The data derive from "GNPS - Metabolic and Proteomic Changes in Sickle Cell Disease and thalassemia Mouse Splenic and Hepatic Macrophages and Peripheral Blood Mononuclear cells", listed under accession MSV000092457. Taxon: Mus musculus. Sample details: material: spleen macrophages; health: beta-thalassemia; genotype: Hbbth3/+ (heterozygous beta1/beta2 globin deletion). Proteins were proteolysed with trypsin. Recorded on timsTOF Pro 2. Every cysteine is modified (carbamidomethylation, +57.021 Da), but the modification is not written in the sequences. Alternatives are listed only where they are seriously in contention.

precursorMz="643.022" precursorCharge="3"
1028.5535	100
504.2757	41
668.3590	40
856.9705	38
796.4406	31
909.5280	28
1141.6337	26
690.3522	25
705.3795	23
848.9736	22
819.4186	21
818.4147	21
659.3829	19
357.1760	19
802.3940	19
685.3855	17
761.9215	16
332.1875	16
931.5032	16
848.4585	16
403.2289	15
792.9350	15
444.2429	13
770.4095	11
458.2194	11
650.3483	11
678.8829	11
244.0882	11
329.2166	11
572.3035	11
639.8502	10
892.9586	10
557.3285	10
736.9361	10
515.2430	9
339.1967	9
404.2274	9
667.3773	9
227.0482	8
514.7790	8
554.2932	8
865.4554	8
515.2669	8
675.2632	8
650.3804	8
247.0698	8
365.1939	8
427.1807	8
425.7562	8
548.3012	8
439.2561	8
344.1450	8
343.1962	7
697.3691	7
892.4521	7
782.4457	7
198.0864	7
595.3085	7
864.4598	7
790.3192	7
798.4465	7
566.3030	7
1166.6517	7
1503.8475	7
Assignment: TIQDISKLPLQWTAGQK
How sure: very strong
Modified residues: none
Theoretical neutral mass: 1926.0575 Da
Share of listed intensity explained: 47%
Cleavages seen: 12 of 16
Peaks accounted for:
1028.5535	100 (y(9))
504.2757	41 (y(5))
668.3590	40 (unassigned)
856.9705	38 (y(15)^2)
796.4406	31 (unassigned)
909.5280	28 (unassigned)
1141.6337	26 (y(10))
690.3522	25 (y(6))
705.3795	23 (unassigned)
848.9736	22 (unassigned)
819.4186	21 (y(7) 13C)
818.4147	21 (y(7))
659.3829	19 (unassigned)
357.1760	19 (int. IQD)
802.3940	19 (unassigned)
685.3855	17 (unassigned)
761.9215	16 (unassigned)
332.1875	16 (y(3))
931.5032	16 (y(8))
848.4585	16 (y(15)-NH3^2)
403.2289	15 (y(4))
792.9350	15 (y(14)^2)
444.2429	13 (int. DISK)
770.4095	11 (unassigned)
458.2194	11 (b(4))
650.3483	11 (unassigned)
678.8829	11 (y(12)^2)
244.0882	11 (unassigned)
329.2166	11 (int. ISK)
572.3035	11 (unassigned)
639.8502	10 (unassigned)
892.9586	10 (unassigned)
557.3285	10 (unassigned)
736.9361	10 (unassigned)
515.2430	9 (unassigned)
339.1967	9 (unassigned)
404.2274	9 (unassigned)
667.3773	9 (unassigned)
227.0482	8 (unassigned)
514.7790	8 (y(9)^2)
554.2932	8 (unassigned)
865.4554	8 (unassigned)
515.2669	8 (unassigned)
675.2632	8 (unassigned)
650.3804	8 (unassigned)
247.0698	8 (unassigned)
365.1939	8 (unassigned)
427.1807	8 (unassigned)
425.7562	8 (unassigned)
548.3012	8 (unassigned)
439.2561	8 (unassigned)
344.1450	8 (unassigned)
343.1962	7 (b(3))
697.3691	7 (int. PLQWTA)
892.4521	7 (unassigned)
782.4457	7 (unassigned)
198.0864	7 (unassigned)
595.3085	7 (unassigned)
864.4598	7 (unassigned)
790.3192	7 (unassigned)
798.4465	7 (b(14)^2)
566.3030	7 (unassigned)
1166.6517	7 (unassigned)
1503.8475	7 (unassigned)